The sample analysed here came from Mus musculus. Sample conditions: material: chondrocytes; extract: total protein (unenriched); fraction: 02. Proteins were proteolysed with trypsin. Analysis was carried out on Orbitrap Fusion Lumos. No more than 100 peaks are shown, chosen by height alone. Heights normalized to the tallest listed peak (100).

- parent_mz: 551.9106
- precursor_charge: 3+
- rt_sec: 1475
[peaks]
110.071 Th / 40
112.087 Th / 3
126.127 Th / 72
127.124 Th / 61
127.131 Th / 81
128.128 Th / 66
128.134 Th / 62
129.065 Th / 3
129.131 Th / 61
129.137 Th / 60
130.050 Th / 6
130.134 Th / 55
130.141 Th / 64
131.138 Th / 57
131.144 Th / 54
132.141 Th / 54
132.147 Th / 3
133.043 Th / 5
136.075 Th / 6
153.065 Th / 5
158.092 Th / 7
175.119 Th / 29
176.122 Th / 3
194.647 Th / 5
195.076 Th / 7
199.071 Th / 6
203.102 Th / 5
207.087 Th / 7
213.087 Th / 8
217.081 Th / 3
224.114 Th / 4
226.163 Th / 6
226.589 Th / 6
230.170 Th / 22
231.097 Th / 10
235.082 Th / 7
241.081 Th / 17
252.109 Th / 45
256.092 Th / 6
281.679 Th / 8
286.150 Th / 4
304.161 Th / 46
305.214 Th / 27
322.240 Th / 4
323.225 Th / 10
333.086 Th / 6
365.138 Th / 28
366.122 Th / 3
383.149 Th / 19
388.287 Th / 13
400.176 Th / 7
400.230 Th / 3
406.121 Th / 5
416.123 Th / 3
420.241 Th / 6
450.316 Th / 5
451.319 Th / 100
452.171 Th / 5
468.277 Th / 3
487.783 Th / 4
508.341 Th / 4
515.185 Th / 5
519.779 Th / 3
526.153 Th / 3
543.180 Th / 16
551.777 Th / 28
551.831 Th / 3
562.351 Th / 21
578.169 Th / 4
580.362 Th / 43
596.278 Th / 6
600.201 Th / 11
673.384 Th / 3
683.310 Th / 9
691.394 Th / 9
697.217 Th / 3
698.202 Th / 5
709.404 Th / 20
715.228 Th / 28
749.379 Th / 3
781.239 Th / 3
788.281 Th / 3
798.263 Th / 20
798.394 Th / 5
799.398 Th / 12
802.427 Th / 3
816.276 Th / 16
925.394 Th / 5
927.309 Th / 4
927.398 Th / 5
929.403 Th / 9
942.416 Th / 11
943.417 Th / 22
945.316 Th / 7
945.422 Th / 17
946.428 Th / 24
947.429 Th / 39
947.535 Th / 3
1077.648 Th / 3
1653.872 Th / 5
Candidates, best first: {"HNMC[Carbamidomethyl]GDTEEEK[TMTpro]": 0.99}
Modifications: carbamidomethylation on C4 and a TMTpro tag on K11; Calculated mass: 1652.7095 Da; Precursor mass error: +0.3 ppm; Intensity explained: 73%; Bonds covered: 9 of 10; Protein's organism: Mus musculus; Observed mass: 1652.710 Da
Peak labels:
imm H	110.071
tag reporter	126.127
tag reporter	127.124
tag reporter	127.131
tag reporter	128.128
tag reporter	128.134
tag reporter	129.131
tag reporter	129.137
tag reporter	130.134
tag reporter	130.141
tag reporter	131.138
tag reporter	131.144
tag reporter	132.141
tag reporter	132.147
imm C(cam)	133.043
int DT-H2O	199.071
int TE-CO	203.102
int TE-H2O	213.087
int DT	217.081
a2+	224.114
y1++	226.163
int TE	231.097
b2-NH3+	235.082
b2+	252.109
y2-H2O++	281.679
tag ion	305.214
int C[Carbamidomethyl]GD	333.086
b3-H2O+	365.138
b3-NH3+	366.122
b3+	383.149
int NMC[Carbamidomethyl]	406.121
y1+	451.319
a4+	515.185
b4-NH3+	526.153
b4+	543.180
y2-H2O+	562.351
y2+	580.362
b5+	600.201
y3-H2O+	691.394
b6-H2O+	697.217
b6-NH3+	698.202
y3+	709.404
b6+	715.228
a7+	788.281
b7-H2O+	798.263
b7+	816.276
b8-H2O+	927.309
b8+	945.316